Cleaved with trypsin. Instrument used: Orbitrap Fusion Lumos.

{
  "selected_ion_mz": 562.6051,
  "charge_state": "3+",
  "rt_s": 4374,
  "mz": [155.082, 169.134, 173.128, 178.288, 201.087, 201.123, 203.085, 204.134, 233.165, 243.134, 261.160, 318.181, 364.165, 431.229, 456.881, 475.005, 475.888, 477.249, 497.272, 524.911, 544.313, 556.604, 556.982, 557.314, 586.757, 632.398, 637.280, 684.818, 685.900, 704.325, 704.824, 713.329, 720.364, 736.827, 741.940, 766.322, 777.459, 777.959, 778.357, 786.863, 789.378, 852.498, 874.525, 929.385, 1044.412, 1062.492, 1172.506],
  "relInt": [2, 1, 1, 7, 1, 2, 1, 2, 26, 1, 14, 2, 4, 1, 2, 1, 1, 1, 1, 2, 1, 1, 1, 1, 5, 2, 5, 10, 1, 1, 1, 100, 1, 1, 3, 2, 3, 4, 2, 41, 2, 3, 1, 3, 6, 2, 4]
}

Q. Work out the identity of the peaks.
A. y2 +GK at 204.13, y3 +C[Carbamidomethyl] at 364.17, y4 +L at 477.25, y5 +C[Carbamidomethyl] at 637.28, y6 +E at 766.32, y7 +Y at 929.39, y8 +D at 1044.41, y9 +K at 1172.51, y9^2 at 586.76, y11^2 +PV at 684.82, y11^3 at 456.88, y12^2 +G at 713.33, y12^3 at 475.89, y13^2 +F at 786.86, y13^3 at 524.91, b2 +IF at 261.16, b3 +G at 318.18, y12-H2O^2 at 704.33, y13-NH3^2 at 778.36, a2 at 233.17, p-H2O^3 at 556.60, internal GP at 155.08, y12-H2O^2 isotope at 704.82

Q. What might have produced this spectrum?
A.
- IFGPVKDYEC[Carbamidomethyl]LC[Carbamidomethyl]GK - near certain